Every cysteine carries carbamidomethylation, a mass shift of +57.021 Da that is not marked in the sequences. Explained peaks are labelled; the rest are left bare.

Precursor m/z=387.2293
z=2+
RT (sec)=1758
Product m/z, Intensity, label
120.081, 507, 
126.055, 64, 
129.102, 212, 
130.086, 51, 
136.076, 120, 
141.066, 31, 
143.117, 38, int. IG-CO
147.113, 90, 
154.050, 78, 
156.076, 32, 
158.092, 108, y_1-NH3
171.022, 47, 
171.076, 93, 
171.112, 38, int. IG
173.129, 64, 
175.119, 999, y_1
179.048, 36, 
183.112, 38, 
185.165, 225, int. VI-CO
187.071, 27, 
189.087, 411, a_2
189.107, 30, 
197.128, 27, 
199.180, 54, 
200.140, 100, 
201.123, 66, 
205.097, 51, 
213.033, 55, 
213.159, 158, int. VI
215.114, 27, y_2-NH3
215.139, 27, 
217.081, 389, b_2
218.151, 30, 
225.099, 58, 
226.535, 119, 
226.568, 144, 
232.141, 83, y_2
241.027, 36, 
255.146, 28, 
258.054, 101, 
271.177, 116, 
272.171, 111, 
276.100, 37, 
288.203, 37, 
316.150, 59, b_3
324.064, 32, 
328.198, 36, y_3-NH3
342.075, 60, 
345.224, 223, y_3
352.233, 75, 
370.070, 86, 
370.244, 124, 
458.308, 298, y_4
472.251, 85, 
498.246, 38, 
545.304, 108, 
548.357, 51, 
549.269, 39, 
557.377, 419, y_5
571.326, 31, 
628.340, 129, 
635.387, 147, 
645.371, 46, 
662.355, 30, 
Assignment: SEVIIGR, highly likely
PTMs: none
Calculated mass: 772.4443 Da
Mass error: -0.3 ppm
Protein: MFS transporter (CBS1_00410, A0AAE6CD01)
Protein positions: 441-447
Taxon: Fervidobacterium changbaicum
Neutral mass: 772.444 Da

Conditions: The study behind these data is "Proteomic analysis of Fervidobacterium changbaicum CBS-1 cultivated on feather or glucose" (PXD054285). The analysed material came from Fervidobacterium changbaicum. The sample: strain: CBS-1; genome: CP026721. The protease here was trypsin. What were the spectra measured on? Orbitrap Exploris 480.